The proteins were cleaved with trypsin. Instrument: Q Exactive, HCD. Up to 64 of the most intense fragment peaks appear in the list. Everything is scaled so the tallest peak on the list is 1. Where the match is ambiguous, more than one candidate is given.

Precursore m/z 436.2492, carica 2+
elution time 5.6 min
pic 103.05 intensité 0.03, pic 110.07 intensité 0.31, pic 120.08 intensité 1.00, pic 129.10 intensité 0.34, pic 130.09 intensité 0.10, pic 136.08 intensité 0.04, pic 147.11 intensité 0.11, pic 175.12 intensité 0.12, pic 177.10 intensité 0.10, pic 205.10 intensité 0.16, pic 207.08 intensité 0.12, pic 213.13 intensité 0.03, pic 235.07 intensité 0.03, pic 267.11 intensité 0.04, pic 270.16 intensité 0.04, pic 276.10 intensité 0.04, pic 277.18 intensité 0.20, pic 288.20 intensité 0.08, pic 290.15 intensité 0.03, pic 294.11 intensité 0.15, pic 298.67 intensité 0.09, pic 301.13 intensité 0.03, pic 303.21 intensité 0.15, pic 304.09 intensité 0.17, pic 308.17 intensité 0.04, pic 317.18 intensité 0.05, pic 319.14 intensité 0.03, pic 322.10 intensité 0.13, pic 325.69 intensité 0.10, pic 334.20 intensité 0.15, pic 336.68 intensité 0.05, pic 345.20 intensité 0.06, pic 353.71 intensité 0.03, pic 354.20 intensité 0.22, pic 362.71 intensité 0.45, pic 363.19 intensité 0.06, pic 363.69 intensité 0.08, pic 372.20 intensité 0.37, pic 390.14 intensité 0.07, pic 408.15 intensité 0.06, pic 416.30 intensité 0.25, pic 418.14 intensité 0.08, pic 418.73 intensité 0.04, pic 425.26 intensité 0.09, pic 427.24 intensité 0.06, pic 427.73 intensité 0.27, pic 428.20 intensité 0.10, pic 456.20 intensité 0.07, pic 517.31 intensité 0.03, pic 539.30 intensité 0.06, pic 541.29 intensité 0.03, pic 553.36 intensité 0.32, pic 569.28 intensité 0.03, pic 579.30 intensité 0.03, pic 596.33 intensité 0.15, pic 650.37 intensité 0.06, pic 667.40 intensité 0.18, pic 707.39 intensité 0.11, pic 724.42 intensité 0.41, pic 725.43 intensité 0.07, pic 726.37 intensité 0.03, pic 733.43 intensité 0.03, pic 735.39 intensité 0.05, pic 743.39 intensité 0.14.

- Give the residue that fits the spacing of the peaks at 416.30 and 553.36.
  Spacing 137.06 -> histidine (H), residue mass 137.06.

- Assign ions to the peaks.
  110.07 -> immonium H, 120.08 -> immonium F, 129.10 -> y1-H2O, 130.09 -> y1-NH3, 147.11 -> y1, 177.10 -> a2, 205.10 -> b2, 277.18 -> y4++, 301.13 -> b3-H2O, 303.21 -> y2, 319.14 -> b3, 325.69 -> y5-NH3++, 334.20 -> y5++, 354.20 -> y6-NH3++, 362.71 -> y6++, 363.19 -> b6++, 416.30 -> y3, 427.24 -> precursor-H2O++, 427.73 -> precursor-NH3++, 428.20 -> a4, 456.20 -> b4, 541.29 -> a5, 553.36 -> y4, 569.28 -> b5, 650.37 -> y5-NH3, 667.40 -> y5, 707.39 -> y6-NH3, 724.42 -> y6

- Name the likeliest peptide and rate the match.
  FGNHIRK - very strong

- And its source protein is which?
  Carnitine O-palmitoyltransferase 1, muscle isoform (CPT1B, Q92523), residues 750 to 756.

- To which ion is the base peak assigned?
  The signal at m/z 120.08 is annotated immonium F: the immonium ion of phenylalanine.

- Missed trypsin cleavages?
  Number missed: 1, directly after R6.

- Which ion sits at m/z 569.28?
  The peak at m/z 569.28 is b5: the first 5 residues (FGNHI), charge 1+.